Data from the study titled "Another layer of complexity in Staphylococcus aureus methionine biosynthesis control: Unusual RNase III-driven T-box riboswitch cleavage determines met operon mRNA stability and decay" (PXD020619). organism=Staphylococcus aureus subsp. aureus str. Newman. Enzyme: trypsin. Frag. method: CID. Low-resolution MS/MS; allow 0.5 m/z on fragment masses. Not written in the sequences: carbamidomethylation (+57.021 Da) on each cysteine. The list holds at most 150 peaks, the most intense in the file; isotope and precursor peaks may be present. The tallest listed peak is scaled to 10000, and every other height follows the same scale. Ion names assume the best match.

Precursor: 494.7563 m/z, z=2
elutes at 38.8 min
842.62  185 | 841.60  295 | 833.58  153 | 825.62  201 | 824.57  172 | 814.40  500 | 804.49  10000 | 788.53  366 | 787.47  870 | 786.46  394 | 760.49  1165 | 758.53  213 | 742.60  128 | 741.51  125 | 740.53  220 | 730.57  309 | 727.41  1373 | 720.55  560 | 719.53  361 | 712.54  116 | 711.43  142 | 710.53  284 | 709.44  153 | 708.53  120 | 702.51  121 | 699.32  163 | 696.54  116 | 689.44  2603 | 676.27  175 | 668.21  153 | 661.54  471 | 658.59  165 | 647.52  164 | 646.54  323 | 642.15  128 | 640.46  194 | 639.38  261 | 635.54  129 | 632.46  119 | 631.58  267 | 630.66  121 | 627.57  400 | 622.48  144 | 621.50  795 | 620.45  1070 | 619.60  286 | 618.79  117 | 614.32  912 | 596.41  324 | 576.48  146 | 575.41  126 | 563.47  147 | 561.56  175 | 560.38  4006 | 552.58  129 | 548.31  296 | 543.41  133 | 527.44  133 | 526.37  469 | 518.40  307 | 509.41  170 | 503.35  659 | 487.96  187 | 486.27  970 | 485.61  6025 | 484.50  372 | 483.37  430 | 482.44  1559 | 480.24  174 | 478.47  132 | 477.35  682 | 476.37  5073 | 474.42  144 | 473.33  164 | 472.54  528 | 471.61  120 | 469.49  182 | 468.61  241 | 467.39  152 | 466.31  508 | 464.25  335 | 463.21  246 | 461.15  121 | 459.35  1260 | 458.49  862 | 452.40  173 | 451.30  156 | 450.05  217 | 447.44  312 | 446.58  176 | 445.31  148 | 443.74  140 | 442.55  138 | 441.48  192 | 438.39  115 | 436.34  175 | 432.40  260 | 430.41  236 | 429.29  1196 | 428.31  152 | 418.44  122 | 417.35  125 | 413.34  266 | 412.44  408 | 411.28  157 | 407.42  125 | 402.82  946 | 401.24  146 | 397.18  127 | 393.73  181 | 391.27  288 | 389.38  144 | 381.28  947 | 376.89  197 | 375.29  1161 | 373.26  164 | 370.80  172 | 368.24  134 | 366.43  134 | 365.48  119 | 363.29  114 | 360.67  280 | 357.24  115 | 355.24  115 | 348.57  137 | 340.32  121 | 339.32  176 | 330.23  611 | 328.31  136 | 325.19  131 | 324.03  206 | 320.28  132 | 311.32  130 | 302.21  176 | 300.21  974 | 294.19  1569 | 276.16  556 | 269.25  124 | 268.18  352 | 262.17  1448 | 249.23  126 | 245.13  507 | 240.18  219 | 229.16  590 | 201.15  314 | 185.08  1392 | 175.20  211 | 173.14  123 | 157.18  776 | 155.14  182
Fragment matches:
804.49: y7
485.61: precursor-H2O++
560.38: y5
689.44: y6
262.17: y2
185.08: b2
727.41: b7
459.35: y8++
429.29: b4
375.29: y3
300.21: b3
402.82: y7++
614.32: b6
787.47: y7-NH3
503.35: y4
245.13: y2-NH3
814.40: b8
788.53: y7-NH3 M+1
596.41: b6-H2O
430.41: b4 M+1
175.20: y1
561.56: y5 M+1
Candidates, best first:
- ALDEGQISR	99%
Mods: none; Formula: C40H69N13O16; Source protein: D-3-phosphoglycerate dehydrogenase (serA, A0A0H3KDB7); Location: 246-254; Species: Staphylococcus aureus; Stretches of unproven order: none